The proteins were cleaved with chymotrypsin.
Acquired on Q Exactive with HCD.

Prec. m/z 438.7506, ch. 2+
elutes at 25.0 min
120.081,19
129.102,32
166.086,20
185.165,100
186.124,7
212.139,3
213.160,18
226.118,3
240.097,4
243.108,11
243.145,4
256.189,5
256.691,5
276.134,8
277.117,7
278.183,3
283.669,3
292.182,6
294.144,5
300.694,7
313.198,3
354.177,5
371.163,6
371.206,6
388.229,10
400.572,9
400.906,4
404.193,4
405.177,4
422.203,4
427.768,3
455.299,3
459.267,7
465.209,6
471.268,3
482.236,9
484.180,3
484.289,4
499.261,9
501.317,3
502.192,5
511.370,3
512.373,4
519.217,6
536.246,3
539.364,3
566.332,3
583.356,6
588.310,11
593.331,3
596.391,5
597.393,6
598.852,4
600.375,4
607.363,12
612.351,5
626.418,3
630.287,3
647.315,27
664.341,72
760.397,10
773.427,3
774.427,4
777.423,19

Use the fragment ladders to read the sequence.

The precursor's neutral mass is 875.487 Da, given m/z 438.7506 and charge 2+.

From a start of water plus a proton (19.018), the y ions read from the C-terminal end:
y1 166.086: +147.068 = F
y2 294.144: +128.058 = Q
y3 422.203: +128.059 = Q
y4 536.246: +114.043 = N
y5 664.341: +128.095 = K
y6 777.423: +113.082 = L/I
Gap from the last y ion to MH+: 99.07 = V

With a proton (1.007) as the starting point, the b ladder from the N-terminus reads:
b2 213.160: +212.153 = maybe L/I + V; order not shown
b4 455.299: +242.139 = maybe E + L/I, or K + N; order not shown
b5 583.356: +128.057 = Q
Remainder from the last b ion to MH+ minus water: 275.13 = maybe F + Q, or K + M(+15.99); order not shown

The assignment is VIKNQQF, and calculation gives its mass as 875.487 Da. Note that the steps do not separate L from I.

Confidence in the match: 99%
Fragment assignments: 120.081: imm(F); 166.086: y1; 185.165: a2; 213.160: b2; 243.108: NQ internal; 243.145: KN internal; 276.134: y2-H2O; 277.117: y2-NH3; 283.669: b5-NH3++; 292.182: b5++; 294.144: y2; 371.206: KNQ internal; 404.193: y3-H2O; 405.177: y3-NH3; 422.203: y3; 455.299: b4; 484.289: IKNQ internal; 499.261: KNQQ internal; 519.217: y4-NH3; 536.246: y4; 566.332: b5-NH3; 583.356: b5; 647.315: y5-NH3; 664.341: y5; 760.397: y6-NH3; 777.423: y6